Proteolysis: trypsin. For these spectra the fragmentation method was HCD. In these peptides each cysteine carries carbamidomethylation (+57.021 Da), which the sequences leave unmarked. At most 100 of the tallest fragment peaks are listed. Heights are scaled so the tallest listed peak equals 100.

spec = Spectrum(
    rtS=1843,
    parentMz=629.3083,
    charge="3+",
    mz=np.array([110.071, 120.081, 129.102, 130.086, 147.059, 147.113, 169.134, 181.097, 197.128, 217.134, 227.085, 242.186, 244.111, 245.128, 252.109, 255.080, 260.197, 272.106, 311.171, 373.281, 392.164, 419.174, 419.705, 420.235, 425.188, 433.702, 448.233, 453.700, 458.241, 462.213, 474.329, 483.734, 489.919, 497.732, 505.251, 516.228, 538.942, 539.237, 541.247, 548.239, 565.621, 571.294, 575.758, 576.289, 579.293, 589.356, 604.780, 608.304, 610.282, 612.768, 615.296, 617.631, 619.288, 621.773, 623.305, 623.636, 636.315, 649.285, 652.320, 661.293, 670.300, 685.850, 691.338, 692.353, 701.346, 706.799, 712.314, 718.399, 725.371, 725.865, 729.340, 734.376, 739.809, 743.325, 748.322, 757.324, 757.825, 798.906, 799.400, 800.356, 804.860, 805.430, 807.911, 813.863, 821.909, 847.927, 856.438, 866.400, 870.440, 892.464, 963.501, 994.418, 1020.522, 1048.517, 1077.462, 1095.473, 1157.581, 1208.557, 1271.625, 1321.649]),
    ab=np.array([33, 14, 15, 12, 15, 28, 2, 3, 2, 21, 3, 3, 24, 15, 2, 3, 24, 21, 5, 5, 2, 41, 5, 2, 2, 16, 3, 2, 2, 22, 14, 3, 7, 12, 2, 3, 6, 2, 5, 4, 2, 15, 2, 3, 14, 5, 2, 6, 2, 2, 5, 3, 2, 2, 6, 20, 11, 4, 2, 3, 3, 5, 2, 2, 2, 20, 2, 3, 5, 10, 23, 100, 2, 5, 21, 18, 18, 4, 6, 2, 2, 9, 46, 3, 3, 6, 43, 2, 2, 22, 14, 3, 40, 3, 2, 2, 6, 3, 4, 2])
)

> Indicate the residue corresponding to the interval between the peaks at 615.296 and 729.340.
The residue mass of asparagine (N) is 114.043, which matches the gap of 114.044.

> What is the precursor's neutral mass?
1884.903 Da; that is (m/z − 1.00728) times 3.

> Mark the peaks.
147.11: y1
260.20: y2
373.28: y3
474.33: y4
589.36: y5
718.40: y6
805.43: y7
892.46: y8
963.50: y9
1020.52: y10
1157.58: y11
579.29: y11^2+
1271.63: y12
636.32: y12^2+
685.85: y13^2+
734.38: y14^2+
489.92: y14^3+
807.91: y15^2+
538.94: y15^3+
856.44: y16^2+
571.29: y16^3+
272.11: b2
419.17: b3
516.23: b4
615.30: b5
729.34: b6
866.40: b7
433.70: b7^2+
462.21: b8^2+
497.73: b9^2+
541.25: b10^2+
649.29: b12^2+
706.80: b13^2+
757.32: b14^2+
813.86: b15^2+
129.10: y1-18
130.09: y1-17
242.19: y2-18
725.37: y14-18^2+
725.87: y14-17^2+
798.91: y15-18^2+
799.40: y15-17^2+
847.93: y16-17^2+
712.31: b6-17
425.19: b7-17^2+
453.70: b8-17^2+
575.76: b11-18^2+
748.32: b14-18^2+
804.86: b15-18^2+
147.06: a1
244.11: a2
701.35: a6
623.31: p-18^3+
623.64: p-17^3+
169.13: int(PV-28)
197.13: int(PV)
217.13: int(PF-28)
245.13: int(PF)
252.11: int(NH)
311.17: int(PVN)
448.23: int(PVNH)
458.24: int(FPVN)
505.25: int(PVNHG)
576.29: int(PVNHGA)
692.35: int(PFPVNH)
110.07: imm H
120.08: imm F
757.83: b14^2+ isotope

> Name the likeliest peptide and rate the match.
(carb)-MPFPVNHGASSEDTLLK (0.99)